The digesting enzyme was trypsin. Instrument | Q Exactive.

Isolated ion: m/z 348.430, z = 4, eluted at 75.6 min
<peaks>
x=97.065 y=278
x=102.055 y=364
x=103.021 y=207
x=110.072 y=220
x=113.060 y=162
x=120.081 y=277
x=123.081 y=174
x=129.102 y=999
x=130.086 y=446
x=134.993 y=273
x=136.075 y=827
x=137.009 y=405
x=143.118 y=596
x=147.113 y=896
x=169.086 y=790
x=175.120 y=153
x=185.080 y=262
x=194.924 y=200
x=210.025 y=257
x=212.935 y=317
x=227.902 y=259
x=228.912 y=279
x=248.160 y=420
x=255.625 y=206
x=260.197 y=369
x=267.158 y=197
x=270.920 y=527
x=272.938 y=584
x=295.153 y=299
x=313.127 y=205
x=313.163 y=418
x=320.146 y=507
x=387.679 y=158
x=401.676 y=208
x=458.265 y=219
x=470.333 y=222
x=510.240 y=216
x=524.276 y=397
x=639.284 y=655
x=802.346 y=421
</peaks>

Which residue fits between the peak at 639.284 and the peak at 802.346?
The gap amounts to 163.062; the matching residue is tyrosine (Y) at residue mass 163.063.

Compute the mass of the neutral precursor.
Taking the proton mass 1.00728 off the m/z and then multiplying by 4 gives 1389.691 Da.

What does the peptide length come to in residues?
Length: 11 residues.

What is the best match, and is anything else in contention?
  TRHDEYLEVTK: 99%

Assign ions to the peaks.
147.113 = y1 | 248.160 = y2 | 510.240 = b4 | 255.625 = b4++ | 639.284 = b5 | 320.146 = b5++ | 802.346 = b6 | 401.676 = b6++ | 129.102 = y1-H2O | 130.086 = y1-NH3 | 458.265 = y4-H2O | 102.055 = imm. E | 110.072 = imm. H | 136.075 = imm. Y

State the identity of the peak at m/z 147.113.
It is y1 at m/z 147.113: the last residue (K), charge 1+.